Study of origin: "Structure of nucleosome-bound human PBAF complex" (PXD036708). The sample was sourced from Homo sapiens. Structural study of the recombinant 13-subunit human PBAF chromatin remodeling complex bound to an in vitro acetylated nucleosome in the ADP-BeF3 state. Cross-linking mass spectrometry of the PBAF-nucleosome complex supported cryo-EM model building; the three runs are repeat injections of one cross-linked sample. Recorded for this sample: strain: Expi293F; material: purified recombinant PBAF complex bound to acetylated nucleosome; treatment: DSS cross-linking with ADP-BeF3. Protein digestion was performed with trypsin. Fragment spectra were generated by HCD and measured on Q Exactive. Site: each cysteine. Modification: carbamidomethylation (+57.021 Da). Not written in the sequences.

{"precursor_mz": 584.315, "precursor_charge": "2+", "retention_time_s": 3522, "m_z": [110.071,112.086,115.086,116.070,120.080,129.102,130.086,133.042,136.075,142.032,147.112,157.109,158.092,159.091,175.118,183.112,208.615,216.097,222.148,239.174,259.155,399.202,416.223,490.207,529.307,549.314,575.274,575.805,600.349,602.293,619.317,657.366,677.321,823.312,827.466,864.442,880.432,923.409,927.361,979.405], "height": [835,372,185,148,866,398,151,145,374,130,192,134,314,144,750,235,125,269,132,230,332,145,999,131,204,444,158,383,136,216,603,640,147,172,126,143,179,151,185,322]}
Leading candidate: RFSLDFNLR (99%)
Modified residues: none
Bonds covered: 4 of 8
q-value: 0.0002
Measured neutral mass: 1166.615 Da
Fragment annotation: 112.086 R-NH3 immonium; 120.080 F immonium; 157.109 y1-H2O; 158.092 y1-NH3; 175.118 y1; 549.314 y4; 575.805 prec-NH3++; 602.293 b5-NH3; 619.317 b5; 864.442 y7; 880.432 b7